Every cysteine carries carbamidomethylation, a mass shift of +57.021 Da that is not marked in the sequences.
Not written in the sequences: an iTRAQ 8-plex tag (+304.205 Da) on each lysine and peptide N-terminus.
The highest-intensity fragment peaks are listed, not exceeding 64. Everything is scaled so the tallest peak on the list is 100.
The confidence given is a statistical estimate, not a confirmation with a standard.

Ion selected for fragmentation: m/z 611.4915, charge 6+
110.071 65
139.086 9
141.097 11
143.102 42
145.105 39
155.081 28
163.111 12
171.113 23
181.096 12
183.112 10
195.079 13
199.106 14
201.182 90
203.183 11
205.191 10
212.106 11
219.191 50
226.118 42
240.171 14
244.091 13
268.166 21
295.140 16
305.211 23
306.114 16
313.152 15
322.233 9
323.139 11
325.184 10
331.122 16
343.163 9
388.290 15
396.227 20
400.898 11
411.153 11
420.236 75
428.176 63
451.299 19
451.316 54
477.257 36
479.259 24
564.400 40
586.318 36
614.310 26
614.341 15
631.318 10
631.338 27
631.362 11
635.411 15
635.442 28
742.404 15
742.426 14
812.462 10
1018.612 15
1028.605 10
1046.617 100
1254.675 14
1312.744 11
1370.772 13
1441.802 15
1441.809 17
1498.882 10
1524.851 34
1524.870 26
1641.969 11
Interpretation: DGHKPGLQTVPTNDPQVQDAANHAIK
Certainty: almost certain, 99%
Modified residues: only the fixed ones; Elemental formula: C138[13C]21H259N46[15N]3O49; Monoisotopic mass: 3662.9897 Da; Precursor error: -23.0 ppm; Explained intensity: 52%; Bond coverage: 12 of 25
Identified fragments:
110.071  imm. H
268.166  internal PGL
295.140  internal PTN-H2O
305.211  tag ion
313.152  internal PTN
323.139  internal ANH
325.184  internal PQV
331.122  internal TND
343.163  internal VQD
396.227  internal PGLQ
400.898  b(6)(3+)
420.236  b(1)
428.176  internal PTND
451.316  y(1)
477.257  b(2)
564.400  y(2)
586.318  a(3)
614.310  b(3)
635.442  y(3)
812.462  b(10)-H2O(2+)
1018.612  a(4)
1028.605  y(7)
1046.617  b(4)
1254.675  y(9)-NH3
1370.772  y(10)
1441.809  b(8)
1524.870  b(9)-H2O
1641.969  b(10)

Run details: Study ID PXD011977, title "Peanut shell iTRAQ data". Species sampled: Arachis hypogaea. Conditions of this sample: run type: fraction series; material: shell; extract: high-pH reversed-phase peptide fraction; itraq channels: mixed treatment conditions. enzyme=trypsin. Which instrument? TripleTOF 5600.